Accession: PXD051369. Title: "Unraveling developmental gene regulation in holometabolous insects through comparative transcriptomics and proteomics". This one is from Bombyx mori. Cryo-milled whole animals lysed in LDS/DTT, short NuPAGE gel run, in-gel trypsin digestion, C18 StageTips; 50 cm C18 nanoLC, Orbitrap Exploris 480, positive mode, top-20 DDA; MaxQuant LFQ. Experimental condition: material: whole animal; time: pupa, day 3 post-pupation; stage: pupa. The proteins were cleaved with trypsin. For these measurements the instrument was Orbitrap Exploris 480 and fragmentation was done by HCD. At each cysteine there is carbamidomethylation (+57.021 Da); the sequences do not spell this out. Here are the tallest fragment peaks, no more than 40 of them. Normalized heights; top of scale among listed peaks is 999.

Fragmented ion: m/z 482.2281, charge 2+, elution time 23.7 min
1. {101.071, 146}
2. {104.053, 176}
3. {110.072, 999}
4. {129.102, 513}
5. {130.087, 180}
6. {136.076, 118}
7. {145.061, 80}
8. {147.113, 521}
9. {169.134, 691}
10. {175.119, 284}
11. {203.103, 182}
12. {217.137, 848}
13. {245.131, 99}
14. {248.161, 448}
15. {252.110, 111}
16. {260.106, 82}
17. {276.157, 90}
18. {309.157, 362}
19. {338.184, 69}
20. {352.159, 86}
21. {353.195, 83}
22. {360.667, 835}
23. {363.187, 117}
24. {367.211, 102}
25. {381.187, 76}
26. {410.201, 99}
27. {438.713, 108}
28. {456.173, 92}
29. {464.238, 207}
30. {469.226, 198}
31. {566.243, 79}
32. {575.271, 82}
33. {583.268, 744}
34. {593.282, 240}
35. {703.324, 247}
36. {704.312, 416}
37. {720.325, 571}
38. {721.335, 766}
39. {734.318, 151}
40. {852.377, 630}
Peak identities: 110.072 H immonium, 360.667 y(5)^2, 583.268 y(4), 720.325 y(5), 175.119 y(1), 469.226 y(3), 104.053 M immonium, 136.076 Y immonium, 438.713 y(7)^2, 410.201 y(6)^2, 353.195 a(4), 145.061 b(2), 566.243 y(4)-NH3, 381.187 b(4), 338.184 y(2)
Top candidate: SGVHNMYR
Estimated probability: 0.99
PTMs: none
Calculated monoisotopic mass: 962.4392 Da
Precursor mass error: +2.5 ppm
Cleavages seen: 7 of 7
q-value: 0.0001
Measured neutral mass: 962.442 Da